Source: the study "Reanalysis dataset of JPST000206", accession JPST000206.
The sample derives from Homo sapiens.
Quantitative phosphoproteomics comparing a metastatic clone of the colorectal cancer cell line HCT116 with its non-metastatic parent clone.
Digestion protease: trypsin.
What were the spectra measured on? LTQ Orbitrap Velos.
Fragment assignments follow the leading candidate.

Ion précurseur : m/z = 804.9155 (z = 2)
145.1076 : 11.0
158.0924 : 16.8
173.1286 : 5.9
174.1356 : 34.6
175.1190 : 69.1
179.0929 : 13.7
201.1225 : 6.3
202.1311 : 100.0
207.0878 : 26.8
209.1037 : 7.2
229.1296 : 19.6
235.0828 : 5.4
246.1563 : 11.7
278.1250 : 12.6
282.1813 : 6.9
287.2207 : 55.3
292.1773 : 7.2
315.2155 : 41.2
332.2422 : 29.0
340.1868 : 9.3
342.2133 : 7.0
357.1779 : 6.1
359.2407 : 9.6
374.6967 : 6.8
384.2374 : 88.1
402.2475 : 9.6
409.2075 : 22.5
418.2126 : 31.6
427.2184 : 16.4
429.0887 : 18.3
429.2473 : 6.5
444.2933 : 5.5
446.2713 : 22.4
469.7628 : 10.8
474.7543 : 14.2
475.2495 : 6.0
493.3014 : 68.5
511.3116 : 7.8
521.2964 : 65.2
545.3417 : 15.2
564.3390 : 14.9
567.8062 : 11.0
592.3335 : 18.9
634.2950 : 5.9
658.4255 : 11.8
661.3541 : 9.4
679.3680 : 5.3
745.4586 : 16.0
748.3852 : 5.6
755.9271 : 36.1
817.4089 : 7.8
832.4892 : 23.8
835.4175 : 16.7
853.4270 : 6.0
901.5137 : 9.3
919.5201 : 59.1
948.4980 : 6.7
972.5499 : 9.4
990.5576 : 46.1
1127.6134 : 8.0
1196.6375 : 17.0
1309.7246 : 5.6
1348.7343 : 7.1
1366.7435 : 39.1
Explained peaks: {"175.1190": "y1", "246.1563": "y2", "359.2407": "y3", "446.2713": "y4", "545.3417": "y5", "658.4255": "y6", "745.4586": "y7", "832.4892": "y8", "919.5201": "y9", "990.5576": "y10", "1127.6134": "y11", "202.1311": "b1", "315.2155": "b2", "158.0924": "y1-NH3", "229.1296": "y2-NH3", "342.2133": "y3-NH3", "429.2473": "y4-NH3", "901.5137": "y9-H2O", "972.5499": "y10-H2O", "1196.6375": "y12-H3PO4", "1309.7246": "y13-H3PO4", "384.2374": "b3-H3PO4", "521.2964": "b4-H3PO4", "592.3335": "b5-H3PO4", "679.3680": "b6-H3PO4", "853.4270": "b8-H3PO4", "427.2184": "b8-H3PO4++", "174.1356": "a1", "287.2207": "a2", "755.9271": "precursor-H3PO4++", "173.1286": "int. SI-CO", "201.1225": "int. SI", "209.1037": "int. HA", "145.1076": "cleaved tag"}
Proposed sequence: (+144.10)-GIS(+79.97)HASSSIVSLAR
Posterior probability: 99%
PTMs: an iTRAQ 4-plex tag on the N-terminus and phosphorylation on S3 | Formula: C62[13C]3H114N20[15N]O24P | Monoisotopic mass: 1607.8154 Da | Precursor error: +0.6 ppm | Bonds covered: 13 of 13 | Source protein: OTU domain-containing protein 7B (OTUD7B, Q6GQQ9) | Position in protein: 98-111 | Protein's organism: Homo sapiens | Measured neutral mass: 1607.816 Da | Stretches of unproven order: none